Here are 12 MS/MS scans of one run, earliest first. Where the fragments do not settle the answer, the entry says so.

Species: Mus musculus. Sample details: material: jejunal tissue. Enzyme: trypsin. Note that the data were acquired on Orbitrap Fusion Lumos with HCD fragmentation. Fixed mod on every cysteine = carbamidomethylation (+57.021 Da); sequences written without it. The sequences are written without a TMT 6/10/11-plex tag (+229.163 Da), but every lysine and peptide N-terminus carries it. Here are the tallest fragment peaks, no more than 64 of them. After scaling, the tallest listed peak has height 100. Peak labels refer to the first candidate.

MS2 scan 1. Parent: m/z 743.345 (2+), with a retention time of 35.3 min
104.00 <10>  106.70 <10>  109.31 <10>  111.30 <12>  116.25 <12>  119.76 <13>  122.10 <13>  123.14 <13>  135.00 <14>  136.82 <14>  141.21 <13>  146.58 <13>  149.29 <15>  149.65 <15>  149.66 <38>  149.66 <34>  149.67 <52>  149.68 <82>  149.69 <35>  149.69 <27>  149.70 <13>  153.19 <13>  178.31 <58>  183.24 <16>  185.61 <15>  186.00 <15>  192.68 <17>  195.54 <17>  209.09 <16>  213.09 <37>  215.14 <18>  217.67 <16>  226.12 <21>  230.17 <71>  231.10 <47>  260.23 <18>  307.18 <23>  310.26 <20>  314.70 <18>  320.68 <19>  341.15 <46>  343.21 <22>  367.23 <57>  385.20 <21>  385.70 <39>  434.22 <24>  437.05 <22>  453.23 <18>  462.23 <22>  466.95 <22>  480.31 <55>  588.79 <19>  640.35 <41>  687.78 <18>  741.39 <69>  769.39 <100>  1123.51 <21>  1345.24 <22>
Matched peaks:
- 367.23: b1
- 480.31: b2
- 640.35: b3
- 769.39: b4
- 462.23: b6²⁺
- 231.10: y2-H2O
- 453.23: b6-H2O²⁺
- 741.39: a4
- 226.12: PGA internal
- 341.15: PGAD internal
- 230.17: whole tag
Likeliest peptide: HLCEPGADGAET, 65%; or none of these, 35%

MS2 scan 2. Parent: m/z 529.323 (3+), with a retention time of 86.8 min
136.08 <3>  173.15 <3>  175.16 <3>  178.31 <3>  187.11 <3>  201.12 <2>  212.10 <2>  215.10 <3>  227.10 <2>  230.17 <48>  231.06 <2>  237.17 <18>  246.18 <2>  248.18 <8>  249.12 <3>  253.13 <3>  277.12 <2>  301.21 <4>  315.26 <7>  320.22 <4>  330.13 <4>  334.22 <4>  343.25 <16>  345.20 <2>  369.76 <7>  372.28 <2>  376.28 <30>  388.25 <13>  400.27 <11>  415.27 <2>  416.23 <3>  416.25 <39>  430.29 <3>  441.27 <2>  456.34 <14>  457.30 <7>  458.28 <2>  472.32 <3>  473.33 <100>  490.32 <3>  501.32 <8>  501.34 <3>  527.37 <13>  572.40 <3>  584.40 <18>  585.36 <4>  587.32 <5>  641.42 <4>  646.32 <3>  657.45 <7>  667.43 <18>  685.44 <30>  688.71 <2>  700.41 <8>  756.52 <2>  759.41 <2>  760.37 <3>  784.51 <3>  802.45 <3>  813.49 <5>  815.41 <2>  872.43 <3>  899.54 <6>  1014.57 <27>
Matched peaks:
- 376.28: y1
- 473.33: y2
- 237.17: y2²⁺
- 572.40: y3
- 802.45: y5
- 343.25: b1
- 456.34: b2
- 527.37: b3
- 584.40: b4
- 685.44: b5
- 784.51: b6
- 899.54: b7
- 1014.57: b8
- 667.43: b5-H2O
- 315.26: a1
- 657.45: a5
- 756.52: a6
- 187.11: VD-CO internal
- 201.12: TV internal
- 215.10: VD internal
- 231.06: DD internal
- 330.13: VDD internal
- 230.17: whole tag
Likeliest peptide: ILAGTVDDVPK, 99%
Modifications: only the fixed ones | Monoisotopic mass: 1584.9493 Da | Matched intensity: 66% | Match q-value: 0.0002

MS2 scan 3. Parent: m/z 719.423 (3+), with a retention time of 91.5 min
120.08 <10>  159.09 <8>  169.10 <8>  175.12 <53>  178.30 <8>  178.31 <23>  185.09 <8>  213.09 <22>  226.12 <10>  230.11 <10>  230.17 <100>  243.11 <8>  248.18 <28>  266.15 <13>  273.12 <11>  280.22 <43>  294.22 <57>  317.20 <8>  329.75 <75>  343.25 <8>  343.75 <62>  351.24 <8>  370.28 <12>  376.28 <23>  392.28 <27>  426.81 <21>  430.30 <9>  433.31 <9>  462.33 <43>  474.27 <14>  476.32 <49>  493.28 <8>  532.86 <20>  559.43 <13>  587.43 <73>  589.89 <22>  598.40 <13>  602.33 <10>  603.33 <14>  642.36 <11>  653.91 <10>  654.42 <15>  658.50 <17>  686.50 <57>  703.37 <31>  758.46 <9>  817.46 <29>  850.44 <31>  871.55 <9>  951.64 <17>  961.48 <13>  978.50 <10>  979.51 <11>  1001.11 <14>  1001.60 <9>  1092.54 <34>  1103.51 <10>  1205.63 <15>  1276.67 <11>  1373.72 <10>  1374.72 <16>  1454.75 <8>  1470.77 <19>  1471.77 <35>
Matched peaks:
- 175.12: y1
- 474.27: y4
- 602.33: y5
- 703.37: y6
- 850.44: y7
- 978.50: y8
- 1092.54: y9
- 1205.63: y10
- 1276.67: y11
- 1373.72: y12
- 1470.77: y13
- 587.43: b1
- 294.22: b1²⁺
- 686.50: b2
- 343.75: b2²⁺
- 392.28: b3²⁺
- 951.64: b5
- 476.32: b5²⁺
- 532.86: b6²⁺
- 589.89: b7²⁺
- 653.91: b8²⁺
- 273.12: y2-NH3
- 961.48: y8-NH3
- 559.43: a1
- 658.50: a2
- 169.10: PA internal
- 230.11: TQ internal
- 243.11: NQ internal
- 266.15: PPA internal
- 493.28: PPAIN internal
- 120.08: imm. F
- 230.17: whole tag
- 654.42: b8²⁺ iso1
- 979.51: y8 iso1
- 1374.72: y12 iso1
Likeliest peptide: KVPPAINQFTQALDR, 99%
Modifications: only the fixed ones | Monoisotopic mass: 2155.2519 Da | Matched intensity: 63% | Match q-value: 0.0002

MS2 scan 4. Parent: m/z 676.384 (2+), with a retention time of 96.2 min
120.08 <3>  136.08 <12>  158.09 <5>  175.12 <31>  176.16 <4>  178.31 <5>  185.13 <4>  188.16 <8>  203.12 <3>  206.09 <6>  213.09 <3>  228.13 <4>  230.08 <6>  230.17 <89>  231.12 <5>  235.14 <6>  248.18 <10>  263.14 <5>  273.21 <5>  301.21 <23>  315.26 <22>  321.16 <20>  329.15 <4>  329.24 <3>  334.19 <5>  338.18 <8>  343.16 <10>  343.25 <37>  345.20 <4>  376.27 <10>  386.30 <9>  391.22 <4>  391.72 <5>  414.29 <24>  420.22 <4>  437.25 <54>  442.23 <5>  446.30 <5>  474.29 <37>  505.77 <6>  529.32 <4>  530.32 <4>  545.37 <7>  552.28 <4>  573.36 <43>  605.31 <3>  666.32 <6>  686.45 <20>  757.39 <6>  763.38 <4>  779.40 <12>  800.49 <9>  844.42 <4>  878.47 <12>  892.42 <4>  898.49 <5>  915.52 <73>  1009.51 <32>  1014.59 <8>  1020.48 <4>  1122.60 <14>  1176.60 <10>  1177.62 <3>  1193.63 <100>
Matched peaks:
- 175.12: y1
- 338.18: y2
- 437.25: y3
- 552.28: y4
- 666.32: y5
- 779.40: y6
- 878.47: y7
- 1009.51: y8
- 343.25: b1
- 474.29: b2
- 573.36: b3
- 686.45: b4
- 800.49: b5
- 915.52: b6
- 1014.59: b7
- 158.09: y1-NH3
- 321.16: y2-NH3
- 420.22: y3-NH3
- 898.49: b6-NH3
- 315.26: a1
- 446.30: a2
- 545.37: a3
- 203.12: MV-CO internal
- 228.13: LN internal
- 230.08: ND internal
- 231.12: MV internal
- 235.14: VY-CO internal
- 263.14: VY internal
- 329.15: NDV internal
- 343.16: LND internal
- 442.23: VLND internal
- 136.08: imm. Y
- 230.17: whole tag
Likeliest peptide: LMVLNDVYR, 99%
Modifications: only the fixed ones | Monoisotopic mass: 1350.7532 Da | Matched intensity: 67% | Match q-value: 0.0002

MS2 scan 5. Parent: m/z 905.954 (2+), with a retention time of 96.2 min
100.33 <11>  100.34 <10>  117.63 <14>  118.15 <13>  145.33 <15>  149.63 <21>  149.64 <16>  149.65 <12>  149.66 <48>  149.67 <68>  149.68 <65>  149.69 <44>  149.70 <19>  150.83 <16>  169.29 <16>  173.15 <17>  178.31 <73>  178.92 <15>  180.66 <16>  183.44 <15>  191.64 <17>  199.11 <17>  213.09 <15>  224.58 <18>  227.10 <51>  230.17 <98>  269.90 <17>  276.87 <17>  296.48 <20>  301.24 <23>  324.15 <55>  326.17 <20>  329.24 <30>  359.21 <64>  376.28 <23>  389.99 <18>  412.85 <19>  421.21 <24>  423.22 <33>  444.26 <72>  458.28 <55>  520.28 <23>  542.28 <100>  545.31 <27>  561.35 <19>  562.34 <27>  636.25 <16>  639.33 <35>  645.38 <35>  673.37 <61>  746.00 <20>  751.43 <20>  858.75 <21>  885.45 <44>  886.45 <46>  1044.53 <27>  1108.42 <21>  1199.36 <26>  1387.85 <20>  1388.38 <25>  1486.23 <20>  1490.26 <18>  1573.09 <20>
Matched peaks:
- 542.28: y5
- 639.33: y6
- 359.21: b1
- 458.28: b2
- 545.31: b3
- 673.37: b4
- 885.45: b6
- 645.38: a4
- 324.15: PPE internal
- 326.17: PEV internal
- 421.21: PPPE internal
- 423.22: PPEV internal
- 520.28: PPPEV internal
- 230.17: whole tag
- 886.45: b6 iso1
Likeliest peptide: EVSQPDWTPPPEVT, 99%
Modifications: only the fixed ones | Monoisotopic mass: 1809.8988 Da | Matched intensity: 38% | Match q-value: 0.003

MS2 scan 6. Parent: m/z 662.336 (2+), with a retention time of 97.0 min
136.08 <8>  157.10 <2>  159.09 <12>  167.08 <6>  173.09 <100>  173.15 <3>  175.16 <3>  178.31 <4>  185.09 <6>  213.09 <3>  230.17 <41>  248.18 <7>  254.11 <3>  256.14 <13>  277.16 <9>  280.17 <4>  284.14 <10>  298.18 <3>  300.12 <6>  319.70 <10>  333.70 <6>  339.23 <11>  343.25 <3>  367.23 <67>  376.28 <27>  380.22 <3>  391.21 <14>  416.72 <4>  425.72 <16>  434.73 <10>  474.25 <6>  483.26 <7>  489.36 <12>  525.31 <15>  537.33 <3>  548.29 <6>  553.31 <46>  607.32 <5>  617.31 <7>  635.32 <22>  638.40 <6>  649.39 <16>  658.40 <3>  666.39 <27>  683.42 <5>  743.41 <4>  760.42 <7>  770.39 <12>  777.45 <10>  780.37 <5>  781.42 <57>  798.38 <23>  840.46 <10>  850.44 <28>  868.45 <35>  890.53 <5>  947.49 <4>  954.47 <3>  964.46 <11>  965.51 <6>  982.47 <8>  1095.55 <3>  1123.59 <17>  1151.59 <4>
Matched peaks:
- 173.09: y2
- 367.23: b1
- 553.31: b2
- 666.39: b3
- 781.42: b4
- 391.21: b4²⁺
- 868.45: b5
- 434.73: b5²⁺
- 483.26: b6²⁺
- 1151.59: b7
- 850.44: b5-H2O
- 425.72: b5-H2O²⁺
- 947.49: b6-H2O
- 474.25: b6-H2O²⁺
- 339.23: a1
- 525.31: a2
- 638.40: a3
- 840.46: a5
- 1123.59: a7
- 157.10: SP-CO internal
- 167.08: SP-H2O internal
- 185.09: SP internal
- 256.14: PW-CO internal
- 284.14: PW internal
- 300.12: DSP internal
- 159.09: imm. W
- 230.17: whole tag
Likeliest peptide: HWLDSPWPG, 99%
Modifications: only the fixed ones | Monoisotopic mass: 1322.6611 Da | Matched intensity: 68% | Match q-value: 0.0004

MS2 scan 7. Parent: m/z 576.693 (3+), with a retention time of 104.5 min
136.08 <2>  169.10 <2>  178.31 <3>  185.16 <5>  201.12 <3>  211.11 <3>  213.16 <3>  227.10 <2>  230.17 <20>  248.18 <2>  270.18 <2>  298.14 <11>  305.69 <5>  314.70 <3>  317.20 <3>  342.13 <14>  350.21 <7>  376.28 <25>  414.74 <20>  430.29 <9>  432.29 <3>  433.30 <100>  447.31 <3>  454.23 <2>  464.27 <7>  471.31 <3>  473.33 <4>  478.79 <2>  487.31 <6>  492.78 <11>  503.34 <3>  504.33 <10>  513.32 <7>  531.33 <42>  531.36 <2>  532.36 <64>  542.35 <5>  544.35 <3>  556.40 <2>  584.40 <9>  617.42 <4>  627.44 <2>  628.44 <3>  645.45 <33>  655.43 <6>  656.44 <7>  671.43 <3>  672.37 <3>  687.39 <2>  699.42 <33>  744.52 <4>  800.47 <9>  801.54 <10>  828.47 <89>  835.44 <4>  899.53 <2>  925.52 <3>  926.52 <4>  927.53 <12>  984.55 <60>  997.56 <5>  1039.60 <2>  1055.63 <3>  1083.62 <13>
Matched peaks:
- 376.28: y1
- 433.30: y2
- 532.36: y3
- 645.45: y4
- 744.52: y5
- 801.54: y6
- 317.20: b1
- 430.29: b2
- 531.33: b3
- 699.42: b5
- 828.47: b6
- 927.53: b7
- 984.55: b8
- 1083.62: b9
- 627.44: y4-H2O
- 513.32: b3-H2O
- 503.34: a3
- 671.43: a5
- 800.47: a6
- 899.53: a7
- 1055.63: a9
- 169.10: PA internal
- 185.16: VL-CO internal
- 213.16: VL internal
- 270.18: GVL internal
- 298.14: PAE internal
- 454.23: PAEVG internal
- 230.17: whole tag
Likeliest peptide: SITPAEVGVLVGK, 99%
Modifications: only the fixed ones | Monoisotopic mass: 1727.0599 Da | Matched intensity: 76% | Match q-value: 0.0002

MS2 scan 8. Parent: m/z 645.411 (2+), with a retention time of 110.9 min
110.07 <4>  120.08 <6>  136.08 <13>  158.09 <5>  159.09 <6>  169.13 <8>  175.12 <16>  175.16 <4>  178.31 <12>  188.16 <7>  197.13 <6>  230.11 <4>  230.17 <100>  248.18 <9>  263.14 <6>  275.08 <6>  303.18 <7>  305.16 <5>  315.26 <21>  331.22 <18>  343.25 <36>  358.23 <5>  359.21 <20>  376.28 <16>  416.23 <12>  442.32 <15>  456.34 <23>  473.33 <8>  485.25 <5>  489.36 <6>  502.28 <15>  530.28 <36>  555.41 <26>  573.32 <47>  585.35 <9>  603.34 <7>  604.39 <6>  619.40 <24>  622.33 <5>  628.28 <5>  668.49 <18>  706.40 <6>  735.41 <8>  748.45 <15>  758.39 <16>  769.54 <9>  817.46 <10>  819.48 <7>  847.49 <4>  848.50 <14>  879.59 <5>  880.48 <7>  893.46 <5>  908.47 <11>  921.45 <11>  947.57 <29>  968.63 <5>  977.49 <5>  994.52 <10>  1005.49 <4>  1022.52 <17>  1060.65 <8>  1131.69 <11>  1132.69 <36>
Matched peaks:
- 175.12: y1
- 622.33: y5
- 735.41: y6
- 848.50: y7
- 947.57: y8
- 343.25: b1
- 442.32: b2
- 555.41: b3
- 668.49: b4
- 769.54: b5
- 968.63: b7
- 158.09: y1-NH3
- 305.16: y2-NH3
- 879.59: b6-H2O
- 315.26: a1
- 120.08: imm. F
- 230.17: whole tag
Likeliest peptide: IVLLTQAFR, 99%
Modifications: only the fixed ones | Monoisotopic mass: 1288.8070 Da | Matched intensity: 37% | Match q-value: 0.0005

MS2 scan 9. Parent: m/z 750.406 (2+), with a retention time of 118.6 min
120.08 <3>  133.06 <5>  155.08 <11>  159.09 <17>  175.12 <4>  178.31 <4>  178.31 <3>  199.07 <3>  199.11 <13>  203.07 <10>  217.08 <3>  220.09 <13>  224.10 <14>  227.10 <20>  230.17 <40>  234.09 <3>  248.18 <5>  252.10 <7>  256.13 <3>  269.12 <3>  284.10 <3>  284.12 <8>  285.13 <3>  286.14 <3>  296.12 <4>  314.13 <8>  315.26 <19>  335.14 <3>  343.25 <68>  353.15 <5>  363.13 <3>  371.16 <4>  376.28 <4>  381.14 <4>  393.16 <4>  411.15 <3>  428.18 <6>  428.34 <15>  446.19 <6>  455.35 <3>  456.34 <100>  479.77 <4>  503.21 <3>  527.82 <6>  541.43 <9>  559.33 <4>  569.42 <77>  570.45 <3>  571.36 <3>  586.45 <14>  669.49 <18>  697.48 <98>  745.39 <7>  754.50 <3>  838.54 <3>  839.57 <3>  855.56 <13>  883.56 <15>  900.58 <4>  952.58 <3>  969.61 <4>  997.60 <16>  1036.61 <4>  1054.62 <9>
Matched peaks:
- 133.06: y1
- 220.09: y2
- 446.19: y4
- 503.21: y5
- 343.25: b1
- 456.34: b2
- 569.42: b3
- 697.48: b4
- 883.56: b5
- 997.60: b6
- 1054.62: b7
- 203.07: y2-NH3
- 428.18: y4-H2O
- 1036.61: b7-H2O
- 315.26: a1
- 428.34: a2
- 541.43: a3
- 669.49: a4
- 855.56: a5
- 969.61: a6
- 155.08: GP internal
- 199.07: ES-H2O internal
- 199.11: PE-CO internal
- 217.08: ES internal
- 227.10: PE internal
- 269.12: NGP internal
- 284.12: GPE internal
- 296.12: PES-H2O internal
- 314.13: PES internal
- 371.16: GPES internal
- 159.09: imm. W
- 230.17: whole tag
Likeliest peptide: LIIQWNGPESN, 99%
Modifications: only the fixed ones | Monoisotopic mass: 1498.7983 Da | Matched intensity: 83% | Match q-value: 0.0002

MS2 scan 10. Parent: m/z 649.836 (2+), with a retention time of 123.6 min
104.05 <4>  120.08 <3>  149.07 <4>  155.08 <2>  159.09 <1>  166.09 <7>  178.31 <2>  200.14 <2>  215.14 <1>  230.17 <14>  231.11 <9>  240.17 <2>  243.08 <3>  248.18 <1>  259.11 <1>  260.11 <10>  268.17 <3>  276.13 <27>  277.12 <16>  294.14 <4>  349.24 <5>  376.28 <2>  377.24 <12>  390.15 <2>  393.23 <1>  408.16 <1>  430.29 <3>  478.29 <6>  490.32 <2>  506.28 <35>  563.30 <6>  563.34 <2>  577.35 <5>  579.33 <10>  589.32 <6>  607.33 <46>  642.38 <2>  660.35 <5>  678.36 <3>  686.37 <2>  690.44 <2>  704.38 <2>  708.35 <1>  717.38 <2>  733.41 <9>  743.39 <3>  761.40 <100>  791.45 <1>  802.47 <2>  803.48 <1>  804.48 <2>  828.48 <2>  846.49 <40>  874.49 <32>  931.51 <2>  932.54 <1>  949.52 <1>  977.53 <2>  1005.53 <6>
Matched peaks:
- 166.09: y1
- 294.14: y2
- 377.24: b1
- 506.28: b2
- 607.33: b3
- 704.38: b4
- 761.40: b5
- 874.49: b6
- 1005.53: b7
- 276.13: y2-H2O
- 277.12: y2-NH3
- 408.16: y3-NH3
- 589.32: b3-H2O
- 686.37: b4-H2O
- 743.39: b5-H2O
- 349.24: a1
- 478.29: a2
- 579.33: a3
- 733.41: a5
- 846.49: a6
- 977.53: a7
- 155.08: PG internal
- 260.11: MQ internal
- 268.17: PGI internal
- 104.05: imm. M
- 120.08: imm. F
- 230.17: whole tag
Likeliest peptide: FETPGIMQF, 99%
Modifications: only the fixed ones | Monoisotopic mass: 1297.6580 Da | Matched intensity: 84% | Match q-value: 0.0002

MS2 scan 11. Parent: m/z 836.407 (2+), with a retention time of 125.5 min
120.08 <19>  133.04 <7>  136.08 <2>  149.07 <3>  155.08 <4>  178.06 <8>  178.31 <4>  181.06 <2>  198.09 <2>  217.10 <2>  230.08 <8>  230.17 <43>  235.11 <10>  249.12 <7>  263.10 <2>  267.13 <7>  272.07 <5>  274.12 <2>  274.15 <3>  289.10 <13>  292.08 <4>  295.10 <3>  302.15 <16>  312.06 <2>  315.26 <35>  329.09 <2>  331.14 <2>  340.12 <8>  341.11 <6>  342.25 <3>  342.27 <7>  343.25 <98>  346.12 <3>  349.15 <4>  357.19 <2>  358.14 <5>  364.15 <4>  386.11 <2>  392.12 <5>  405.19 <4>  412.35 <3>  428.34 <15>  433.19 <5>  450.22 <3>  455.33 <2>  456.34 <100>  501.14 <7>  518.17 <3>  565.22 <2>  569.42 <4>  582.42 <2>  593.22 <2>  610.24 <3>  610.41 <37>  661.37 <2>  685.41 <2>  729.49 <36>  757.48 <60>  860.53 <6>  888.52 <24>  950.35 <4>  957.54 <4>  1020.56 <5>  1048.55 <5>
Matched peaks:
- 267.13: y2
- 343.25: b1
- 456.34: b2
- 610.41: b4
- 757.48: b5
- 888.52: b6
- 1048.55: b7
- 249.12: y2-H2O
- 364.15: y3-H2O
- 315.26: a1
- 428.34: a2
- 582.42: a4
- 729.49: a5
- 860.53: a6
- 1020.56: a7
- 155.08: PG internal
- 230.08: GGD internal
- 235.11: DF-CO internal
- 263.10: DF internal
- 289.10: CQ internal
- 292.08: MC internal
- 302.15: PGF internal
- 346.12: CQG internal
- 358.14: QGGD internal
- 433.19: PGFM internal
- 593.22: PGFMC internal
- 120.08: imm. F
- 133.04: imm. C(cam)
- 230.17: whole tag
Likeliest peptide: IIPGFMCQGGDFT, 99%
Modifications: only the fixed ones | Monoisotopic mass: 1670.7999 Da | Matched intensity: 82% | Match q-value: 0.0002

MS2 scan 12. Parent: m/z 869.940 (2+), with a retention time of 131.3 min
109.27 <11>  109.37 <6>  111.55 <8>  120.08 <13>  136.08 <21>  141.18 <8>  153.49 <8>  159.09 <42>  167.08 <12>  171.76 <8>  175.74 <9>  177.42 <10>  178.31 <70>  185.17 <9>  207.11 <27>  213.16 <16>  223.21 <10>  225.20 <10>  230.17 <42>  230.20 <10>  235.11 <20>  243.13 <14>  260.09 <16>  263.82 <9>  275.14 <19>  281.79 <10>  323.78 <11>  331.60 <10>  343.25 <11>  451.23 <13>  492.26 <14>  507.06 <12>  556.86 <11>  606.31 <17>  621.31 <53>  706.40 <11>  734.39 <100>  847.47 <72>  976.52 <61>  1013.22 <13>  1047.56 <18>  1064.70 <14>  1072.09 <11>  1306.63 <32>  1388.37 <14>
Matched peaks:
- 492.26: b2
- 621.31: b3
- 734.39: b4
- 847.47: b5
- 976.52: b6
- 1047.56: b7
- 1306.63: b10
- 706.40: a4
- 260.09: SDG internal
- 120.08: imm. F
- 230.17: whole tag
Likeliest peptide: FDEILEASDGIMVA, 99%
Modifications: only the fixed ones | Monoisotopic mass: 1737.8698 Da | Matched intensity: 46% | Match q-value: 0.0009